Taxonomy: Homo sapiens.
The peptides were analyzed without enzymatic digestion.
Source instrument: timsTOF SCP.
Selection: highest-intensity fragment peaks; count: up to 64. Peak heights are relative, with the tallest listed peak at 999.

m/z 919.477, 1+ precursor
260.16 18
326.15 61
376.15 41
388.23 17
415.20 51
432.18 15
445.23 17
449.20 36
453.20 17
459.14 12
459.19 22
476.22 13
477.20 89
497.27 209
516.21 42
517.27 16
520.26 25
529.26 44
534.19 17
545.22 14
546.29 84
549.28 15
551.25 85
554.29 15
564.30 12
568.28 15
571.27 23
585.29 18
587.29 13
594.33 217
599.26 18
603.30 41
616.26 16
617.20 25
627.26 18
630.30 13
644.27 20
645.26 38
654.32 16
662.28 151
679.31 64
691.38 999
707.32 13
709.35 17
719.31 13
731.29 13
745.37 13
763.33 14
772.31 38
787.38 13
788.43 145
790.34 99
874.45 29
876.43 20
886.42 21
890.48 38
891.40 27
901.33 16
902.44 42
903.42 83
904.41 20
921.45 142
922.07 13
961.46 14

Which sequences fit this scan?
{"MPPPPPQGV": "99%"}

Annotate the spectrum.
326.15 (b3) | 497.27 (y5) | 517.27 (int PPPPQ) | 520.26 (b5) | 594.33 (y6) | 691.38 (y7) | 745.37 (b7) | 788.43 (y8) | 902.44 (parent-NH3)

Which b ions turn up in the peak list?
b3, b5 and b7.

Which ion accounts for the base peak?
Ion: y7. m/z: 691.38. Corresponds to the last 7 residues (PPPPQGV), charge 1+.

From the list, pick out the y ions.
y5, y6, y7 and y8.